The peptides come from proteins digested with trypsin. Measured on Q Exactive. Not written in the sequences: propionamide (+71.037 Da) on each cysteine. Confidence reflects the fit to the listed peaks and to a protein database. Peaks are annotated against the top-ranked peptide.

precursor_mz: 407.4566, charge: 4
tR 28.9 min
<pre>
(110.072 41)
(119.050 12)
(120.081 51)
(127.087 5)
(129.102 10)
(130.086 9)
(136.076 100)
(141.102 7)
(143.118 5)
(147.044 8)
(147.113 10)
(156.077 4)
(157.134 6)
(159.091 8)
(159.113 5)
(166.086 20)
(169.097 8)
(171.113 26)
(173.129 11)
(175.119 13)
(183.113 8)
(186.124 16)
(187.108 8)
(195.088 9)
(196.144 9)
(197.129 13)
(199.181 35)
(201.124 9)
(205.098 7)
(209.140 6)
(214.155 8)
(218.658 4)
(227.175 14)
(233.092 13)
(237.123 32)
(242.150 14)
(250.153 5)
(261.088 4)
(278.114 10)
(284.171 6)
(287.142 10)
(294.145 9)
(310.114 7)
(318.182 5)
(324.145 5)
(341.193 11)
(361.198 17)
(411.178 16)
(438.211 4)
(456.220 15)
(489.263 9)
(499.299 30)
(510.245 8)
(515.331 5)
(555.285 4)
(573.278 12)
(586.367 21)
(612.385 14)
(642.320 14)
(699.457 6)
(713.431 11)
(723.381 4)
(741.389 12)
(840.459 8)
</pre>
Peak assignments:
imm H	110.07
y1-H2O	129.10
y1-NH3	130.09
imm Y	136.08
y1	147.11
imm W	159.09
b2-NH3	261.09
b2	278.11
y2	284.17
internal DGH	310.11
y3	341.19
internal SWH	411.18
y4-H2O	438.21
y4	456.22
y9²⁺	489.26
internal VSWH	510.25
y5	555.29
y6	642.32
y7-H2O	723.38
y7	741.39
y8	840.46
Peptide matches:
1. YNVSWHVVSVDGHK, high, 99%
Modified residues: none | Monoisotopic mass: 1625.7950 Da | Precursor error: +1.4 ppm | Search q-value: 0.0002 | Neutral mass: 1625.797 Da